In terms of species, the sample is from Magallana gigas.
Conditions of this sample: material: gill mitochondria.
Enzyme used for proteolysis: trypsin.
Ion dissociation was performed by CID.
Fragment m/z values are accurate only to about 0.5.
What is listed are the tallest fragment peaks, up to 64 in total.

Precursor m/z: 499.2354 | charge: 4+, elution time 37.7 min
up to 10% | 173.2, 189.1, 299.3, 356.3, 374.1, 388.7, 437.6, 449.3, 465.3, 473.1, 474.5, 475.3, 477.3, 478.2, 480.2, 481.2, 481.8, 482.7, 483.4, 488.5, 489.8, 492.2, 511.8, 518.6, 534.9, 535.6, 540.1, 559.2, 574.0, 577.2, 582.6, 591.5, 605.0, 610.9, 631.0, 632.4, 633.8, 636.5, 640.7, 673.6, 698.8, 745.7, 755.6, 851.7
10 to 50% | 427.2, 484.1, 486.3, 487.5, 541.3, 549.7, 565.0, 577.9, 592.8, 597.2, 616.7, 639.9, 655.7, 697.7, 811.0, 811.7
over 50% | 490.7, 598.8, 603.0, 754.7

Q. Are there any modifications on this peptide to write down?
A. No, none.

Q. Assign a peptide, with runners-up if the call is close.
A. STNALNDDQWHTVHVEK (confidence 90%)

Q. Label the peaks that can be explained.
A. [(518.6, "y8^2+"), (639.9, "y10^2+"), (427.2, "y10^3+"), (697.7, "y11^2+"), (754.7, "y12^2+"), (541.3, "y13^3+"), (603.0, "y15^3+"), (189.1, "b2"), (374.1, "b4"), (616.7, "b16^3+")]

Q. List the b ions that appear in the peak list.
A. b2, b4 and b16.